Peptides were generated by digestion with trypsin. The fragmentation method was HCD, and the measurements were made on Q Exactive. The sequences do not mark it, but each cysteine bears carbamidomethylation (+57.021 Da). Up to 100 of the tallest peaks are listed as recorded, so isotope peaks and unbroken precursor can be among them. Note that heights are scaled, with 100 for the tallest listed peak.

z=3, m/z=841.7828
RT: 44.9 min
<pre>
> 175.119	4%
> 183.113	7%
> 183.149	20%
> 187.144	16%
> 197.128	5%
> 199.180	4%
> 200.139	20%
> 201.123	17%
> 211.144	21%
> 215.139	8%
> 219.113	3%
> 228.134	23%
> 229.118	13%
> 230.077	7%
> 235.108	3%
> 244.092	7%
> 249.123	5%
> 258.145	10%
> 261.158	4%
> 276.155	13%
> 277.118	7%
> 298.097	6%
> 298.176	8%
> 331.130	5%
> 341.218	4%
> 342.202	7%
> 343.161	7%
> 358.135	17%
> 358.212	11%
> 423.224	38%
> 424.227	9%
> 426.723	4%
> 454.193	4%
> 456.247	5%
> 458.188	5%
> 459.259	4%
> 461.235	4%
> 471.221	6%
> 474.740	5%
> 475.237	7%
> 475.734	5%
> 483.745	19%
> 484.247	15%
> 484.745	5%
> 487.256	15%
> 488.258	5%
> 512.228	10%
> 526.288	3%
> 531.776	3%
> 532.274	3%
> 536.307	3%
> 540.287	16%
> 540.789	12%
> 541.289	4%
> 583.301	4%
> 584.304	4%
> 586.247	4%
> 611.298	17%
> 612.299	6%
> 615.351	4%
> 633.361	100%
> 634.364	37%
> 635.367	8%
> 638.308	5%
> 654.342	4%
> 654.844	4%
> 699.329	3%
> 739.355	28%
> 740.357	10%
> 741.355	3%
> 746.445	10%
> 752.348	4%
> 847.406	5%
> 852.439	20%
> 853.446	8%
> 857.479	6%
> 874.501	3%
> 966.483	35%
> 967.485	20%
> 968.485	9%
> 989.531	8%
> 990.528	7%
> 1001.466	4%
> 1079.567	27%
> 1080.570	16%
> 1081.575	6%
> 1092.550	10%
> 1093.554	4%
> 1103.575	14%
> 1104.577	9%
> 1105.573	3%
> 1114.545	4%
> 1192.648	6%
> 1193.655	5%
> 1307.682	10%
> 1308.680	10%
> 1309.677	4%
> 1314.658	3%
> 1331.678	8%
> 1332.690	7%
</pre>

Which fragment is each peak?
276.155 y2+ +EK; 423.224 y3+ +F; 536.307 y4+ +I; 633.361 y5+ +P; 746.445 y6+ +I; 874.501 y7+ +Q; 989.531 y8+ +D; 1103.575 y9+ +N; 1331.678 y11+ +DI; 215.139 b2+ +TL; 512.228 b4+ +CH; 611.298 b5+ +V; 739.355 b6+ +Q; 852.439 b7+ +I; 426.723 b7++; 966.483 b8+ +N; 483.745 b8++; 1079.567 b9+ +I; 540.287 b9++; 1192.648 b10+ +I; 1307.682 b11+ +D; 654.342 b11++; 258.145 y2-H2O+; 615.351 y5-H2O+; 857.479 y7-NH3+; 1314.658 y11-NH3+; 197.128 b2-H2O+; 474.740 b8-H2O++; 531.776 b9-NH3++; 187.144 a2+; 583.301 a5+; 183.149 int(IP-CO); 200.139 int(VQ-CO); 201.123 int(ID-CO); 211.144 int(IP); 228.134 int(VQ); 229.118 int(ID); 230.077 int(ND); 244.092 int(DQ); 249.123 int(FE-CO); 261.158 int(IF); 277.118 int(FE); 298.097 int(CH); 341.218 int(VQI); 342.202 int(IID); 343.161 int(DIN); 358.135 int(NDQ); 358.212 int(PIF); 456.247 int(NIID); 458.188 int(DIND); 471.221 int(INDQ); 487.256 int(PIFE); 424.227 y3+ iso1; 484.247 b8++ iso1; 484.745 b8++ iso2; 488.258 int(PIFE) iso1; 532.274 b9-NH3++ iso1; 540.789 b9++ iso1; 541.289 b9++ iso2; 612.299 b5+ iso1; 634.364 y5+ iso1; 635.367 y5+ iso2; 654.844 b11++ iso1; 740.357 b6+ iso1; 741.355 b6+ iso2; 853.446 b7+ iso1; 967.485 b8+ iso1; 968.485 b8+ iso2; 990.528 y8+ iso1; 1080.570 b9+ iso1; 1081.575 b9+ iso2; 1104.577 y9+ iso1; 1105.573 y9+ iso2; 1193.655 b10+ iso1; 1308.680 b11+ iso1; 1309.677 b11+ iso2; 1332.690 y11+ iso1

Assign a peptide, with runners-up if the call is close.
TLCHVQINIIDINDQIPIFEK
Confidence: near certain

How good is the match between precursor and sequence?
Theory gives m/z 841.7807; the error is then +2.5 ppm.

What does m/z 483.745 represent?
m/z 483.745 is b8++: the first 8 residues (TLCHVQIN), charge 2+.

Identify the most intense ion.
For m/z 633.361, the assignment is y5+: the last 5 residues (PIFEK), charge 1+.

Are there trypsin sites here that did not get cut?
No missed cleavages.